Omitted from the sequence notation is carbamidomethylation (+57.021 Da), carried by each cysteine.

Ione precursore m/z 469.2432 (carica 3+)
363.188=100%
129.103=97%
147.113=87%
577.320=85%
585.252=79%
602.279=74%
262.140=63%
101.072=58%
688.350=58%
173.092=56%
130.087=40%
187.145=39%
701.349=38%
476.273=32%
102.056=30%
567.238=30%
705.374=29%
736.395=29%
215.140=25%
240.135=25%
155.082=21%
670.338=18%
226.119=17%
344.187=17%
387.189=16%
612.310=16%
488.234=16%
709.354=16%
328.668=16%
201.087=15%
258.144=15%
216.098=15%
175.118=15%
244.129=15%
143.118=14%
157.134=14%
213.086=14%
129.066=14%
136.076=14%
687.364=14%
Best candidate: KEETNVQTLTDK
Match confidence: confident, 99%
Chemical formula: C58H100N16O24
Calculated mass: 1404.7096 Da
Matched intensity: 81%
Order taken from the database: K1-E2
Ion assignments: 101.072 imm(Q); 102.056 imm(E); 129.103 y1-H2O; 130.087 y1-NH3; 147.113 y1; 173.092 y3-H2O^2; 187.145 internal-TL-CO; 215.140 internal-TL; 216.098 internal-TN; 240.135 b2-H2O; 244.129 y2-H2O; 258.144 b2; 262.140 y2; 344.187 y6-H2O^2; 363.188 y3; 387.189 b3; 476.273 y4; 488.234 b4; 577.320 y5; 585.252 b5-NH3; 602.279 b5; 687.364 y6-H2O; 688.350 y6-NH3; 701.349 b6; 705.374 y6

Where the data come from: Proteins were digested with trypsin. The measurements used Q Exactive HF as the mass spectrometer and HCD for fragmentation.